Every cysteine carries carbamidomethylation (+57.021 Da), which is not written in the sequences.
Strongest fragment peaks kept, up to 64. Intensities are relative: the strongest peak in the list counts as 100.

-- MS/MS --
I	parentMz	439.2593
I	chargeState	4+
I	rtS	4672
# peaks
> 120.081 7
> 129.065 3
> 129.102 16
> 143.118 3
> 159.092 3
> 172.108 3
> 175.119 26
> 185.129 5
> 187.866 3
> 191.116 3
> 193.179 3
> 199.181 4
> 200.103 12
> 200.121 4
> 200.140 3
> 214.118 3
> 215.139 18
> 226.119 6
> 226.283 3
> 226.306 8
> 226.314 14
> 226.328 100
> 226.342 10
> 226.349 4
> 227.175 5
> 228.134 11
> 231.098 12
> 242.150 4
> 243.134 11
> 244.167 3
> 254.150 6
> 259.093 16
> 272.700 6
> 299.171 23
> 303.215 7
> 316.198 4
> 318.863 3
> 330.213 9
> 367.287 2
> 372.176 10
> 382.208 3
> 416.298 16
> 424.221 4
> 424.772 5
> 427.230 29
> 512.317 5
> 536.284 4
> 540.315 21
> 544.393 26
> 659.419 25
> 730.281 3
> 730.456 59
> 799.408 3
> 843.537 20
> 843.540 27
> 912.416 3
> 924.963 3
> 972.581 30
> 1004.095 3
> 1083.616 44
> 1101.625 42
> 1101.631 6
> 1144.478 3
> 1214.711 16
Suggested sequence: QAVQILEELADKLKR
Chance of being right: 0.99
Other candidates: n/a
Chemical formula: C77H136N22O24
Share of listed intensity explained: 66%
Backbone bonds with an ion: 13 of 14
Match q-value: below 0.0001
Organism: Rattus norvegicus
Observed mass: 1753.008 Da
Order not shown by the fragments: Q1-A2
Matched peaks: 730.456 y6+, 1083.616 y9-H2O+, 1101.625 y9+, 972.581 y8+, 427.230 b4+, 843.540 y7+, 544.393 y4+, 175.119 y1+, 659.419 y5+, 299.171 b3+, 540.315 b5+, 215.139 int(LE-CO), 416.298 y3+, 259.093 int(EE), 1214.711 y10+, 231.098 int(EE-CO), 200.103 b2+, 243.134 int(LE), 228.134 int(VQ), 372.176 int(LEE), 330.213 y5++, 303.215 y2+, 272.700 y4++, 512.317 a5+, 227.175 int(IL), 185.129 int(LA), 242.150 int(QI), 199.181 int(IL-CO), 172.108 a2+, 200.140 y3-NH3++

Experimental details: Material from Rattus norvegicus was analysed. Sample details: strain: Brown Norway; material: visual cortex; treatment: orchiectomy. Proteins were proteolysed with trypsin. The mass spectrometer used for acquisition was Orbitrap Exploris 480.